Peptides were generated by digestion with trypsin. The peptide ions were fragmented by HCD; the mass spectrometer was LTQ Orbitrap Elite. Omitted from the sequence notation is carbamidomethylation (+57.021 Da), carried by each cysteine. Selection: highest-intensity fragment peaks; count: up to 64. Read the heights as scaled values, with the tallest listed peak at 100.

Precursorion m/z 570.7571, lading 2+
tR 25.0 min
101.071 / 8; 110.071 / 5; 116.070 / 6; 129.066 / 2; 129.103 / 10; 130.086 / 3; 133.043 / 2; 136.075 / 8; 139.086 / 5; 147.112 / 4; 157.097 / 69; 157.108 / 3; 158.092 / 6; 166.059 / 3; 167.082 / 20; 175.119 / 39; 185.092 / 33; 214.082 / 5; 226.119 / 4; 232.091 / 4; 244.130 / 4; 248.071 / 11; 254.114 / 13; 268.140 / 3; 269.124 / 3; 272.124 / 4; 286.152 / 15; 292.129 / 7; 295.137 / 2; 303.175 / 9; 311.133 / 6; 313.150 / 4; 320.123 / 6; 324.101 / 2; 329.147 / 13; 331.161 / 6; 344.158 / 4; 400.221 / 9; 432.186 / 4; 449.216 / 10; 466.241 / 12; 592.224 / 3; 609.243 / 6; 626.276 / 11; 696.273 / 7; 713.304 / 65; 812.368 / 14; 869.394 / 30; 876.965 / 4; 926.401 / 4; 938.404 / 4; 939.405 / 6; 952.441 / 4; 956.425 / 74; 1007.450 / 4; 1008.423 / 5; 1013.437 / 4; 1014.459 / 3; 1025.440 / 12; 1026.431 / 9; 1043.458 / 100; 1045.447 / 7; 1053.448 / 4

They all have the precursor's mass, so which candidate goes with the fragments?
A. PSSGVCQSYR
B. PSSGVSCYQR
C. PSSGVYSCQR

(B)

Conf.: 99%
Annotated peaks: Imm-Q (101.071), Imm-C(cam) (133.043), Imm-Y (136.075), a2 (157.097), y1-H2O (157.108), y1-NH3 (158.092), b2-H2O (167.082), y1 (175.119), b2 (185.092), internal-SSG-H2O (214.082), internal-SSG (232.091), a3 (244.130), internal-SC (248.071), b3-H2O (254.114), b3 (272.124), y2-NH3 (286.152), internal-YQ (292.129), y2 (303.175), b4-H2O (311.133), internal-CY (324.101), b4 (329.147), internal-SSGV (331.161), y3-NH3 (449.216), y3 (466.241), y4-NH3 (609.243), y4 (626.276), y5-NH3 (696.273), y5 (713.304), y6 (812.368), y7 (869.394), y8-NH3 (939.405), y8 (956.425), y9-H2O (1025.440), y9-NH3 (1026.431), y9 (1043.458)